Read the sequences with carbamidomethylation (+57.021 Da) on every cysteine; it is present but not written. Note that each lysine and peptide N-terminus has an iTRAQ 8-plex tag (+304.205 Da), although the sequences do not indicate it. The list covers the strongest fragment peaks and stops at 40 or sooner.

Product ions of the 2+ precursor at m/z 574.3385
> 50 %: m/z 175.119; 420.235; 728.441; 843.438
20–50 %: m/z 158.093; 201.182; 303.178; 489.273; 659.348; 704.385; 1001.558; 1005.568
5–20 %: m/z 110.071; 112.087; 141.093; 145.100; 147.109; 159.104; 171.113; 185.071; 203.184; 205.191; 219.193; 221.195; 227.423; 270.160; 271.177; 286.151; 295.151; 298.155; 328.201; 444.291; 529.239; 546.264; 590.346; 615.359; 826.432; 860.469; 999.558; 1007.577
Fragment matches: 175.119 is y1 +R, 444.291 is y4 +VGL, 615.359 is y6 +GN, 728.441 is y7 +L, 420.235 is b1 +D, 590.346 is b3 +LG, 704.385 is b4 +N, 860.469 is b6 +VG, 158.093 is y1-NH3, 271.177 is y2-NH3, 328.201 is y3-NH3, 843.438 is b6-NH3, 171.113 is int LG, 112.087 is R-NH3 immonium
Peptide candidates:
1. DLGNVGLR	99%
Modifications: only the fixed ones
Molecular formula: C42[13C]7H86N15[15N]O15
Matched intensity: 54%
Observed mass: 1146.662 Da

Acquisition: Sampled organism(s): Capra hircus. Conditions of this sample: strain: Anhui white goat; material: ovary; itraq mix: prepubertal and pubertal ovaries. Digested with trypsin. MS used: Q Exactive HF.